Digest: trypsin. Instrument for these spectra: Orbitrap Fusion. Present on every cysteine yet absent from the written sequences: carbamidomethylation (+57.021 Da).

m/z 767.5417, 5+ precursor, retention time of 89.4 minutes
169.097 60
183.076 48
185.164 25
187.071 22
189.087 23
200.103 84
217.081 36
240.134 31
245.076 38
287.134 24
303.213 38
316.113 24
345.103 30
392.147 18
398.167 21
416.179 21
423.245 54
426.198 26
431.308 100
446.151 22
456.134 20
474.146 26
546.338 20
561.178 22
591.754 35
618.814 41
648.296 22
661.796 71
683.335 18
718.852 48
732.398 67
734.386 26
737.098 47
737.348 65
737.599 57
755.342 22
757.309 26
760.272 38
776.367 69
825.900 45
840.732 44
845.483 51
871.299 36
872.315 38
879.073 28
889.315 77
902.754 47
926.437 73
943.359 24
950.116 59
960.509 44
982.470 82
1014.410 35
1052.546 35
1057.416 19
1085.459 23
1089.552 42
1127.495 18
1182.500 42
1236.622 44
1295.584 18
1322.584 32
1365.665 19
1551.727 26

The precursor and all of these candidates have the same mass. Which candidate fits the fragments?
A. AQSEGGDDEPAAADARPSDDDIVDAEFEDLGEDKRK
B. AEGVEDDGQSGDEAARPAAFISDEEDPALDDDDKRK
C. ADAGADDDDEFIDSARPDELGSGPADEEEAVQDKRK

AQSEGGDDEPAAADARPSDDDIVDAEFEDLGEDKRK, option A.

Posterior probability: 99%
Interpreted peaks: y3 (431.308), b2 (200.103), y27+++ (982.470), b9 (889.315), y25+++ (926.437), y13++ (776.367), y6 (732.398), internal-PA (169.097), y26+++ (950.116), y7++ (423.245), y7 (845.483), y12++ (718.852), b2-NH3 (183.076), y24+++ (902.754), y14++ (825.900), y8 (960.509), y22+++ (840.732), y10 (1236.622), y9 (1089.552), y10++ (618.814), b8 (760.272), y2 (303.213), internal-DE (245.076), internal-SE (217.081), b9-H2O (871.299), internal-PAA (240.134), internal-GGDD (345.103), y23+++ (879.073), internal-PAAAD (426.198), y13 (1551.727), b3 (287.134), internal-DAE (316.113), internal-SE-CO (189.087), internal-EG (187.071), b4-H2O (398.167), b4 (416.179), y4 (546.338), y11 (1365.665), internal-FED (392.147), y11++ (683.335)